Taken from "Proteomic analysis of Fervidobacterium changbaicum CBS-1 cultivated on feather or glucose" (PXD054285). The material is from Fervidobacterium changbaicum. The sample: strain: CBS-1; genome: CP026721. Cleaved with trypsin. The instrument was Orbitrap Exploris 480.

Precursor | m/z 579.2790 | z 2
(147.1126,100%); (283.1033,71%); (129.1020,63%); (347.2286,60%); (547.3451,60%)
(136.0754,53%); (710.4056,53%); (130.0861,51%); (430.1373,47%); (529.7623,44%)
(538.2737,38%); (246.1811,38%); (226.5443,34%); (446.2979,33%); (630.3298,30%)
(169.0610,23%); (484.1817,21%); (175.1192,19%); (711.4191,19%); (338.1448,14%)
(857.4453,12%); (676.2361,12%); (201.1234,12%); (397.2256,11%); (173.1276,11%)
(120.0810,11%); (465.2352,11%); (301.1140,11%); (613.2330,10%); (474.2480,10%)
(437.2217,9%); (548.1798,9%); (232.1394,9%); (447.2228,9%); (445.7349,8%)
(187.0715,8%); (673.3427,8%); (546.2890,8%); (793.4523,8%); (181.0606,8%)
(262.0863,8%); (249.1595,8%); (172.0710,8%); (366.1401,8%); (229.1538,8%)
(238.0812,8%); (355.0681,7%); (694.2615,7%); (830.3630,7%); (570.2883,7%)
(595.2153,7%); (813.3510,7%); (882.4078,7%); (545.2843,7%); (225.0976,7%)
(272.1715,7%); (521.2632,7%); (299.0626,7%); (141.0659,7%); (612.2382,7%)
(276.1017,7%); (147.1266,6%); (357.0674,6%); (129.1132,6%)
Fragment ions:
147.1126 → y1 +K
246.1811 → y2 +V
347.2286 → y3 +T
446.2979 → y4 +V
547.3451 → y5 +T
710.4056 → y6 +Y
857.4453 → y7 +M[+15.9949]
187.0715 → b2 +EG
301.1140 → b3 +N
129.1020 → y1-H2O
130.0861 → y1-NH3
229.1538 → y2-NH3
169.0610 → b2-H2O
283.1033 → b3-H2O
430.1373 → b4-H2O
172.0710 → internal-GN
173.1276 → internal-TV-CO
201.1234 → internal-TV
262.0863 → internal-NM[+15.9949]
465.2352 → internal-YTVT
136.0754 → immonium Y
Proposed peptide: EGNM[+15.9949]YTVTVK [firm, 99%]
Modified residues: oxidation on M4; Elemental formula: C49H80N12O18S; Error: +0.0 ppm; Intensity explained: 60%; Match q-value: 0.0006; Source protein: ABC transporter substrate-binding protein (CBS1_04840, A0ABX5QRL8); Taxon: Fervidobacterium changbaicum; Precursor neutral mass: 1156.543 Da; Stretches of unproven order: E1-G2